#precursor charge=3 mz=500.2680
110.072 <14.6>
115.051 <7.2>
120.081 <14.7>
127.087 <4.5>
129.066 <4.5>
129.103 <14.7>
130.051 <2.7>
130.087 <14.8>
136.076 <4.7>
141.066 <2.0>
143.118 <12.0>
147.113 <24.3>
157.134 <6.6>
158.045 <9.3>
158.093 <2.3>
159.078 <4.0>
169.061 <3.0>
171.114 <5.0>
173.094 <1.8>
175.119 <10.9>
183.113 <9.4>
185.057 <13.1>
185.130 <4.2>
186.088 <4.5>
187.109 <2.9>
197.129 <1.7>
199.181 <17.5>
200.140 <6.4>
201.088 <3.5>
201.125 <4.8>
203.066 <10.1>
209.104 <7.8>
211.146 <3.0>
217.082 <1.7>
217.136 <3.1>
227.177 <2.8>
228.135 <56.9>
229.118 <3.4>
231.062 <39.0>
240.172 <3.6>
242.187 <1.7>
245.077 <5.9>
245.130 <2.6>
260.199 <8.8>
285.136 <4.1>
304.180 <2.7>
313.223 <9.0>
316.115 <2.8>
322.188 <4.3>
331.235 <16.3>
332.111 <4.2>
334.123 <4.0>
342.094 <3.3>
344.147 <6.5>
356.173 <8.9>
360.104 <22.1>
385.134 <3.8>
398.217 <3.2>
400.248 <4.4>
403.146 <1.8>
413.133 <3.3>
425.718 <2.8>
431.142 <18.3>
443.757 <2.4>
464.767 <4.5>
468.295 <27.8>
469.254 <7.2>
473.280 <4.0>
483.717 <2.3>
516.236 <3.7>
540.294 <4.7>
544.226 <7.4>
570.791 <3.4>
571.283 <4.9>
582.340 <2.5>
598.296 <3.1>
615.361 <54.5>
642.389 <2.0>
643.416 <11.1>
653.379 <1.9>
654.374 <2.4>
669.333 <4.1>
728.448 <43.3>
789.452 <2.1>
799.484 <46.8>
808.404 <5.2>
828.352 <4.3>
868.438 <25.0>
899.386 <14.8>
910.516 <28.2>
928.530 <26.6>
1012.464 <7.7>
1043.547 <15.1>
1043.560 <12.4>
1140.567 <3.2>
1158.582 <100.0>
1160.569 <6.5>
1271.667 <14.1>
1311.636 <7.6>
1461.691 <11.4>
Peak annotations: y10 1158.582, b3 228.135, y5 615.361, y7 799.484, y6 728.448, int. N(deam)D 231.062, y8-H2O 910.516, y4 468.295, y8 928.530, y1 147.113, int. N(deam)DE 360.104, int. N(deam)DEA 431.142, int. LI-CO 199.181, y3 331.235, y9 1043.547, y1-NH3 130.087, y1-H2O 129.103, F immonium 120.081, H immonium 110.072, y11 1271.667, int. GL-CO 143.118, int. N(deam)D-CO 203.066, y3-H2O 313.223, int. FHA 356.173, y2 260.199, int. HA 209.104, int. ALFH 469.254, b2 115.051, int. AL-CO 157.134, int. IN(deam)D 344.147, a3 200.140, int. DE 245.077, int. GL 171.114, int. IN(deam)-CO 201.125, y8++ 464.767, y7++ 400.248, int. HAL 322.188, int. AL 185.130, int. FH 285.136, int. EA 201.088, int. IN(deam) 229.118, y10-H2O++ 570.791, int. N(deam)DE-H2O 342.094, y10-H2O 1140.567, int. LFH 398.217, int. DEA 316.115, int. LI 227.177, int. EA-CO 173.094, y2-H2O 242.187, int. DE-CO 217.082
Putative peptide: GGLIN(deam)DEALFHALK (secure)
Mods: deamidation on N5
Molecular formula: C68H107N17O21
Bonds covered: 12 of 13
Species: Enterobacter cloacae
Observed mass: 1497.782 Da

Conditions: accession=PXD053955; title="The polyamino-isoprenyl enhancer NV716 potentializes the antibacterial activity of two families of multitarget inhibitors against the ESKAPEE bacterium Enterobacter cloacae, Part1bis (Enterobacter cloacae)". The sample under study is from Enterobacter cloacae. Conditions of this sample: strain: ATCC 23355; material: cell lysate; extract: streptavidin enrichment of click-labelled proteins. Proteins were cut into peptides with trypsin. Measured on Q Exactive Plus. The peak lists were processed by MaxQuant, which moves fragments of known charge to their 1+ m/z.